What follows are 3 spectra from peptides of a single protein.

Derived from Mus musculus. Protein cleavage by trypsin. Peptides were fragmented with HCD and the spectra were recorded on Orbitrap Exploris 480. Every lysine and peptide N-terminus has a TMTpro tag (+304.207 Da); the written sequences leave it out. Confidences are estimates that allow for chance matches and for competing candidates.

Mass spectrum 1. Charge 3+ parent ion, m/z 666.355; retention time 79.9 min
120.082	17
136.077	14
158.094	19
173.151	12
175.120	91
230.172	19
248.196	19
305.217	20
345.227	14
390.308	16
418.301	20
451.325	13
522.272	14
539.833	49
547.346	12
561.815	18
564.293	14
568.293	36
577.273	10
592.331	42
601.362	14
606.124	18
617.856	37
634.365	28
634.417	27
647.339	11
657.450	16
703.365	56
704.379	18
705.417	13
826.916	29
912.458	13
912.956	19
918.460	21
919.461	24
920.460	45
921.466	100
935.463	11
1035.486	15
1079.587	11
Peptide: TADLTRDSEVMEVAR
Chance of being right: 99%
Not ruled out: none found
What each peak is:
  175.120 y1
  703.365 y12++
  920.460 y8
  592.331 b3
  826.916 b12++
  305.217 whole tag
  158.094 y1-NH3
  704.379 y6
  1035.486 y9
  345.227 y3
  705.417 b4
  647.339 b9++

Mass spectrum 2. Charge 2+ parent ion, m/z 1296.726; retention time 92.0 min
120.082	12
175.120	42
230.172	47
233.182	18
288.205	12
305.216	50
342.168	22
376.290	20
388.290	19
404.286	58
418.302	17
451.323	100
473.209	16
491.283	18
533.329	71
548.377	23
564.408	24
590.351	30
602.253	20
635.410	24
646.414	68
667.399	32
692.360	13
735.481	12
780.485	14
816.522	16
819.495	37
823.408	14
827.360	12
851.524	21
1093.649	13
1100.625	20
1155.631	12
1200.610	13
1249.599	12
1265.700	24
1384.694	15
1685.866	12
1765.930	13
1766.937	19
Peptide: VELPLEDQVGDLEALSEK
Chance of being right: 99%
Not ruled out: none found
What each peak is:
  451.323 y1
  533.329 b2
  646.414 b3
  404.286 b1
  305.216 whole tag
  667.399 y3
  1265.700 y9
  851.524 y5
  1100.625 b7
  376.290 a1
  780.485 y4
  1093.649 y7

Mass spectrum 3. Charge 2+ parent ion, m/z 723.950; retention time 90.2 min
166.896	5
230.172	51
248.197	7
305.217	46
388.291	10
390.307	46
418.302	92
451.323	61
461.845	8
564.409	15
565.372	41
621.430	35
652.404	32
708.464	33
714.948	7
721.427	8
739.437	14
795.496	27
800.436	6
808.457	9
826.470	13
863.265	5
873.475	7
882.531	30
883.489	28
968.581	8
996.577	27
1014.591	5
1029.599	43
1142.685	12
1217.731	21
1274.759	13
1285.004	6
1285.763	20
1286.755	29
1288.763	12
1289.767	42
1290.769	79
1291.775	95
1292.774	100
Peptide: LFSSSGLK
Chance of being right: 99%
Not ruled out: none found
What each peak is:
  418.302 b1
  451.323 y1
  390.307 a1
  305.217 whole tag
  1029.599 y7
  565.372 b2
  621.430 y3
  708.464 y4
  652.404 b3
  882.531 y6
  883.489 b6
  996.577 b7
  795.496 y5
  564.409 y2
  739.437 b4
  826.470 b5
  808.457 b5-H2O
  968.581 a7
  721.427 b4-H2O
  714.948 parent-H2O++

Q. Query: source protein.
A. A-kinase anchor protein 12 (Akap12, Q9WTQ5).